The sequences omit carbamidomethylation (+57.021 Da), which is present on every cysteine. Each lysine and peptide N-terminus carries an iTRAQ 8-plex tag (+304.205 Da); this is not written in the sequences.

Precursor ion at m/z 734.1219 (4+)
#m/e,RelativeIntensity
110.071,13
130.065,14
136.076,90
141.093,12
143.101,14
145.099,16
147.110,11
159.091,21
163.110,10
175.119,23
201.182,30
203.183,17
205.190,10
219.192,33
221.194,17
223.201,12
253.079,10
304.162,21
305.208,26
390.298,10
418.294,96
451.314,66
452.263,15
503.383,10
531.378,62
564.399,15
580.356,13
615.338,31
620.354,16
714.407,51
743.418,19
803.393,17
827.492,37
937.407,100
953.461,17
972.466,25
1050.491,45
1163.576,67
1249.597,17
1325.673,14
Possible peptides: {"FYVLYPTSEDRDDWVYEK": "90%"}
Modified residues: only the fixed ones | Formula: C123[13C]14H197N29[15N]2O40 | Calculated monoisotopic mass: 2932.4744 Da | Precursor mass error: -5.4 ppm | Matched intensity: 35% | Backbone bonds with an ion: 8 of 17 | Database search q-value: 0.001 | Taxon: Penaeus vannamei | Observed mass: 2932.458 Da | Stretches of unproven order: F1-Y2, P6-D13, W14-V15
Annotation: 136.076 -> immonium Y, 159.091 -> immonium W, 305.208 -> tag ion, 451.314 -> y1, 580.356 -> y2, 615.338 -> b2, 714.407 -> b3, 743.418 -> y3, 827.492 -> b4, 953.461 -> b13²⁺, 972.466 -> y13²⁺

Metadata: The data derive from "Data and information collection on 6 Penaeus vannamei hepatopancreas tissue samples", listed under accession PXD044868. The biological material was derived from Penaeus vannamei. The sample: material: hepatopancreas; treatment: white spot syndrome virus infection; time: 12 h post infection. The sample was digested using trypsin. The instrument used was Q Exactive HF.